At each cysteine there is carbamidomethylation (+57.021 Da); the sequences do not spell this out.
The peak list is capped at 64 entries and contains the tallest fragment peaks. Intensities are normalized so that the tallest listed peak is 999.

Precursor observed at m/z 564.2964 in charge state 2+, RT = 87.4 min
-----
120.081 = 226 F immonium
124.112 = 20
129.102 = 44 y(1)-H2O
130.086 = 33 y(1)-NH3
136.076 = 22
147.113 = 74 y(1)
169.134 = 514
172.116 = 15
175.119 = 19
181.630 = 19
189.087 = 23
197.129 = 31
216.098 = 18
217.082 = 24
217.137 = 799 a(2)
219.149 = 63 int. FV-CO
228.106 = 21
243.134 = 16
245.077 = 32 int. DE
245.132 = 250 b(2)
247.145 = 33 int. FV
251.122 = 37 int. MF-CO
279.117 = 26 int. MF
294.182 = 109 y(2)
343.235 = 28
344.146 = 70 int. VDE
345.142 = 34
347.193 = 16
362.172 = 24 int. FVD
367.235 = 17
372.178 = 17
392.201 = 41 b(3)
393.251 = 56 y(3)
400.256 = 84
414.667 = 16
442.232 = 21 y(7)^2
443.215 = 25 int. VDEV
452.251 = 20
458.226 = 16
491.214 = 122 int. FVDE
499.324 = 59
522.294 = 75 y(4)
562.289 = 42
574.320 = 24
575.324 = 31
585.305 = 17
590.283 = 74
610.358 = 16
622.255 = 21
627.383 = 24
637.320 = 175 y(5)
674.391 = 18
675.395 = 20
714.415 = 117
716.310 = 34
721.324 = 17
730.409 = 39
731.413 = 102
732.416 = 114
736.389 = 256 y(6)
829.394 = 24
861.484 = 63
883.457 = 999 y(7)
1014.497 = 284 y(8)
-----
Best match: IMFVDEVFK
Posterior probability: 99%
Modifications: none; Elemental formula: C54H82N10O14S; Calculated mass: 1126.5733 Da; Bond coverage: 8 of 8; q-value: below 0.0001
Probable co-eluting peptide: SEQLEELFSQVGPVK, charge 3, m/z 563.96; its peaks: b(2) 217.082, y(3) 343.235, b(3) 345.142, y(4) 400.256, b(4) 458.226, y(5) 499.324, y(6) 627.383, y(7) 714.415, b(6) 716.310, b(7) 829.394, y(8) 861.484

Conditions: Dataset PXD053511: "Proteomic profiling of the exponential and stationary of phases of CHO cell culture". The biological source of the sample is Cricetulus griseus. Recorded for this sample: strain: CHO-K1GS (non-antibody producing); material: cell pellet; medium: CD FortiCHO with 4 mM L-glutamine; treatment: cycloheximide before harvest; dose: 100 µg/ml for 5 min; time: 96 h (exponential phase). The enzyme used for digestion was trypsin. Fragmentation by HCD; spectra measured on Orbitrap Eclipse.